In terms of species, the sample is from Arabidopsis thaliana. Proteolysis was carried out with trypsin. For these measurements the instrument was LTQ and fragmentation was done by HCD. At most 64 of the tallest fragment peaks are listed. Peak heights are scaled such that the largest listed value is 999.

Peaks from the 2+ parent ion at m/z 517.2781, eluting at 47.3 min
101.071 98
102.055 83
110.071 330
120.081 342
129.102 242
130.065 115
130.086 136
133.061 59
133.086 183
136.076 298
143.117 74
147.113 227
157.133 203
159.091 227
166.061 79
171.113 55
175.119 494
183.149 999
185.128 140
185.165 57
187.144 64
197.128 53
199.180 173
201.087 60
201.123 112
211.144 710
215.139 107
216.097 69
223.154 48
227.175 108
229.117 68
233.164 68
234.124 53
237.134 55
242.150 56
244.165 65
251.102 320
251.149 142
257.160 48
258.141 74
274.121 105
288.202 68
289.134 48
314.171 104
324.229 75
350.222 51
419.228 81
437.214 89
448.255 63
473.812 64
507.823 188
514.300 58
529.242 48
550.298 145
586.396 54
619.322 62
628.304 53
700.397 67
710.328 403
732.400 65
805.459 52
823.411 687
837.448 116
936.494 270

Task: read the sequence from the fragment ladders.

Precursor neutral mass is 1032.542 Da (m/z 517.2781, charge state 2+).

y ladder as read from the C-terminus, with water plus a proton (19.018) as the base:
y1 175.119: +156.101 = R
y3 437.214: +262.095 = a gap, perhaps D + F, or M + M
y4 550.298: +113.084 = L/I
y5 710.328: +160.030 = C(+57.02)
y6 823.411: +113.083 = L/I
y7 936.494: +113.083 = L/I
Intact peptide (MH+) less the final y ion: 97.05 = P

From a start of one proton (1.007), the b ions read from the N-terminal end:
b2 211.144: +210.137 = a gap, perhaps L/I + P
b3 324.229: +113.085 = L/I

These steps get as far as PLLC(+57.02)L{262.095}R, leaving the gaps open. Read L as L or I.

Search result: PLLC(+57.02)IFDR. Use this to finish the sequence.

262.095: FD, 262.095 by calculation
Peptide mass: 1032.543 Da (calculated).

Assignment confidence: very high, 99%
Annotated peaks:
* 120.081 = immonium F
* 175.119 = y1+
* 183.149 = a2+
* 199.180 = int(LL-CO)
* 211.144 = b2+
* 227.175 = int(LL)
* 274.121 = int(LC(+57.02))
* 324.229 = b3+
* 437.214 = y3+
* 550.298 = y4+
* 710.328 = y5+
* 823.411 = y6+
* 936.494 = y7+